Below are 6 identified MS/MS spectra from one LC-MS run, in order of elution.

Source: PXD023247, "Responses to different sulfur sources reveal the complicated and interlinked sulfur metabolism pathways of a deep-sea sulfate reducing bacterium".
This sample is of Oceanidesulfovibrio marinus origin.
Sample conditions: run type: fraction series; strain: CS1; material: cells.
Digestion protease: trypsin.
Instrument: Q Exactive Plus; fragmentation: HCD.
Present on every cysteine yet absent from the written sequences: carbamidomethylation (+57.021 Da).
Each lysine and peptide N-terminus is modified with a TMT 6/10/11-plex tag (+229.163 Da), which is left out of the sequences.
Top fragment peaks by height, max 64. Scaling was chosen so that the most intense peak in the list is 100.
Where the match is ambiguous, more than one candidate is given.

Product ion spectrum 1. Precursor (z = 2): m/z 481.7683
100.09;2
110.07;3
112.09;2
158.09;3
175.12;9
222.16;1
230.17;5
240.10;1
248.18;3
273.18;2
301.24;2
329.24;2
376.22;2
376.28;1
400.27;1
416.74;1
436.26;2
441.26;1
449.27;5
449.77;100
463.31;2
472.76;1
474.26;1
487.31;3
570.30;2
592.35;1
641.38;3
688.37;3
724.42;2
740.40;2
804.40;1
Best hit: VASPGM[Oxidation]R
Confidence: 0.90
Mods: oxidation on M6
Formula: C37[13C]4H72N11[15N]O12S
Precursor error: +0.3 ppm
Bonds covered: 5 of 6
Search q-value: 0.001
Annotated peaks: 112.09 is immonium R-NH3, 158.09 is y1-NH3+, 175.12 is y1+, 230.17 is tag ion, 301.24 is a1+, 329.24 is b1+, 400.27 is b2+, 449.77 is prec-CH4SO++, 472.76 is prec-H2O++, 487.31 is b3+, 570.30 is y6-CH4SO+, 641.38 is b5+, 724.42 is b6-CH4SO+

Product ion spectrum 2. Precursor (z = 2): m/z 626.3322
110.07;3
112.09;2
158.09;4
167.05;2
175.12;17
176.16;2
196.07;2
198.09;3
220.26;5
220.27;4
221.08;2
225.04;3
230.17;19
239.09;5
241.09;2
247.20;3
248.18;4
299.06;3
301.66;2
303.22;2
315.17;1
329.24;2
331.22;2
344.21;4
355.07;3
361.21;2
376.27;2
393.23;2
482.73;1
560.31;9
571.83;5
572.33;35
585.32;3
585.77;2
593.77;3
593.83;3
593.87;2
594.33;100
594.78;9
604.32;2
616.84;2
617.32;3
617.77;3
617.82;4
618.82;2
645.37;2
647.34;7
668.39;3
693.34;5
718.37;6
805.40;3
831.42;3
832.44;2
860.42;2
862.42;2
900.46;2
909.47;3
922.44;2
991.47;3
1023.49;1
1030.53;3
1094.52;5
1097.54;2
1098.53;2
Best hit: TM[Oxidation]EATNALR
Confidence: 0.90
Mods: oxidation on M2
Formula: C48[13C]4H91N14[15N]O18S
Precursor error: +0.5 ppm
Bonds covered: 3 of 8
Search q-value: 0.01
Annotated peaks: 112.09 is immonium R-NH3, 158.09 is y1-NH3+, 175.12 is y1+, 230.17 is tag ion, 303.22 is a1+, 331.22 is b1+, 594.33 is prec-CH4SO++, 617.32 is prec-H2O++, 617.82 is prec-NH3++, 645.37 is y6+, 900.46 is b7-CH4SO+

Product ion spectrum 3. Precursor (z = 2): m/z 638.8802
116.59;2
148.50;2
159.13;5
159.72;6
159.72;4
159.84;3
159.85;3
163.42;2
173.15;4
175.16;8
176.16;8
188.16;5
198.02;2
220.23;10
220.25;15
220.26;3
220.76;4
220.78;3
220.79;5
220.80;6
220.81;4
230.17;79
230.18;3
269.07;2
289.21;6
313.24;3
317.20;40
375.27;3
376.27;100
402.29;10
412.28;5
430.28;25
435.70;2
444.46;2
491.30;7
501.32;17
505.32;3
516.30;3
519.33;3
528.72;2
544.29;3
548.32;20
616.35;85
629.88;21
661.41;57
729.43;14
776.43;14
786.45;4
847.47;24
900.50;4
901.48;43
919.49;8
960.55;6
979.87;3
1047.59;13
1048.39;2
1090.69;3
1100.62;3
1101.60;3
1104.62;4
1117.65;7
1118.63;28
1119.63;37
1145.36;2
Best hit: SIADLGDK
Confidence: 0.99
Mods: only the fixed ones
Formula: C50[13C]8H99N11[15N]2O18
Precursor error: +1.4 ppm
Bonds covered: 7 of 7
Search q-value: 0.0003
Organism: Oceanidesulfovibrio marinus
Annotated peaks: 230.17 is tag ion, 289.21 is a1+, 317.20 is b1+, 376.27 is y1+, 402.29 is a2+, 412.28 is b2-H2O+, 430.28 is b2+, 491.30 is y2+, 501.32 is b3+, 548.32 is y3+, 616.35 is b4+, 629.88 is prec-H2O++, 661.41 is y4+, 729.43 is b5+, 776.43 is y5+, 786.45 is b6+, 847.47 is y6+, 901.48 is b7+, 960.55 is y7+

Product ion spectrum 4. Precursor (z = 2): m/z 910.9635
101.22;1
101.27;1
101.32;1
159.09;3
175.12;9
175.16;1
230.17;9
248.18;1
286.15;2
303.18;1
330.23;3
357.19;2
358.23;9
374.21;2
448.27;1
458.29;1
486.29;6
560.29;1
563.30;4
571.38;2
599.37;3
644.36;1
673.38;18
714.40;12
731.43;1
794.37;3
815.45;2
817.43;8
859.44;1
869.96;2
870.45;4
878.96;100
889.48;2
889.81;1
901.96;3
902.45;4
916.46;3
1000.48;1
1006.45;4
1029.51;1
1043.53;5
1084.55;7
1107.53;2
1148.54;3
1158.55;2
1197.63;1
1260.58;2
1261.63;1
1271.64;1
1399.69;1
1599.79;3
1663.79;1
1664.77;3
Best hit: QQLDTM[Oxidation]ADLWAQR
Confidence: 0.99
Mods: oxidation on M6
Formula: C75[13C]4H126N21[15N]O25S
Precursor error: +1.9 ppm
Bonds covered: 11 of 12
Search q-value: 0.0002
Annotated peaks: 159.09 is immonium W, 175.12 is y1+, 230.17 is tag ion, 286.15 is y2-NH3+, 303.18 is y2+, 330.23 is a1+, 357.19 is y3-NH3+, 358.23 is b1+, 374.21 is y3+, 458.29 is a2+, 486.29 is b2+, 560.29 is y4+, 571.38 is a3+, 599.37 is b3+, 673.38 is y5+, 714.40 is b4+, 815.45 is b5+, 859.44 is y7+, 878.96 is prec-CH4SO++, 901.96 is prec-H2O++, 902.45 is prec-NH3++, 1043.53 is y9-CH4SO+, 1084.55 is b8-CH4SO+, 1107.53 is y9+, 1148.54 is b8+, 1158.55 is y10-CH4SO+, 1197.63 is b9-CH4SO+, 1261.63 is b9+, 1271.64 is y11-CH4SO+, 1399.69 is y12-CH4SO+

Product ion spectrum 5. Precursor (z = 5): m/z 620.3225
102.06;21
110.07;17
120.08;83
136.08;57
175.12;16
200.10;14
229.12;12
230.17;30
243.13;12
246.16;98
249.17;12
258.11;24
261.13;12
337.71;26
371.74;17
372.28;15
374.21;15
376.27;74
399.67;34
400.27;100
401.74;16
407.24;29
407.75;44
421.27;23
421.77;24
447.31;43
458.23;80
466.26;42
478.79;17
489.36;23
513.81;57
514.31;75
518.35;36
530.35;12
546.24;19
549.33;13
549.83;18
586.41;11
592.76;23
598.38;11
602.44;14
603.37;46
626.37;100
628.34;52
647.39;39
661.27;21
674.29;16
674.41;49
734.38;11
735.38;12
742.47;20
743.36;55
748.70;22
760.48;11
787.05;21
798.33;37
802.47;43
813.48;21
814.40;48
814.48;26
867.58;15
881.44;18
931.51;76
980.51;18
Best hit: GLPELDGLNRPVLFYGETVHDNCPR
Confidence: 0.90
Mods: only the fixed ones
Formula: C134[13C]4H214N37[15N]O41S
Precursor error: +3.5 ppm
Bonds covered: 11 of 24
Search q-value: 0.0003
Organism: Oceanidesulfovibrio marinus
Annotated peaks: 102.06 is immonium E, 110.07 is immonium H, 120.08 is immonium F, 136.08 is immonium Y, 175.12 is y1+, 230.17 is tag ion, 372.28 is a2+, 399.67 is y6++, 400.27 is b2+, 546.24 is y4+, 592.76 is y10++, 598.38 is a4+, 626.37 is b4+, 661.27 is y5+, 674.29 is y11++, 748.70 is y19+++, 787.05 is y20+++, 798.33 is y6+, 802.47 is b13++

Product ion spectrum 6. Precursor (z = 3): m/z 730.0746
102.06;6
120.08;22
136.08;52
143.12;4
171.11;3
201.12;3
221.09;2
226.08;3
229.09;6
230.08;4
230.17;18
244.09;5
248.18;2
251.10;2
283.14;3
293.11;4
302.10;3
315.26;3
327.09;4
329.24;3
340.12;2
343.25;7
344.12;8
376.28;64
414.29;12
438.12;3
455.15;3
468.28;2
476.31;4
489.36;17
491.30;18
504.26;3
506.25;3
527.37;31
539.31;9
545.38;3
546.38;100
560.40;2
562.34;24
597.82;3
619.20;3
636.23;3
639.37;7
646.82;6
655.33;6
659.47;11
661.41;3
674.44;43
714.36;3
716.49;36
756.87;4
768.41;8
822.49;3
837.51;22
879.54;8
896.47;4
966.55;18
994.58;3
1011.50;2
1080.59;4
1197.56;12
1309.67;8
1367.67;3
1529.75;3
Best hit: IAIFYENNDYGIGLK
Confidence: 0.99
Mods: only the fixed ones
Formula: C97[13C]8H160N20[15N]2O28
Precursor error: +1.7 ppm
Bonds covered: 14 of 14
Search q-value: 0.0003
Annotated peaks: 102.06 is immonium E, 120.08 is immonium F, 136.08 is immonium Y, 143.12 is GI-CO internal, 171.11 is GI internal, 221.09 is YG internal, 226.08 is EN-H2O internal, 229.09 is NN internal, 230.08 is ND internal, 230.17 is tag ion, 244.09 is EN internal, 293.11 is YE internal, 315.26 is a1+, 343.25 is b1+, 344.12 is NND internal, 376.28 is y1+, 414.29 is b2+, 489.36 is y2+, 527.37 is b3+, 546.38 is y3+, 659.47 is y4+, 674.44 is b4+, 716.49 is y5+, 837.51 is b5+, 966.55 is b6+, 994.58 is y7+, 1080.59 is b7+, 1309.67 is b9+, 1529.75 is b11+
Apparently also in the isolation window: VFYEQDADLGFLADK (3+), giving 476.31 is b2+, 491.30 is y2+, 562.34 is y3+, 639.37 is b3+, 768.41 is b4+, 822.49 is y5+, 896.47 is b5+, 1011.50 is b6+, 1197.56 is b8+, 1367.67 is b10+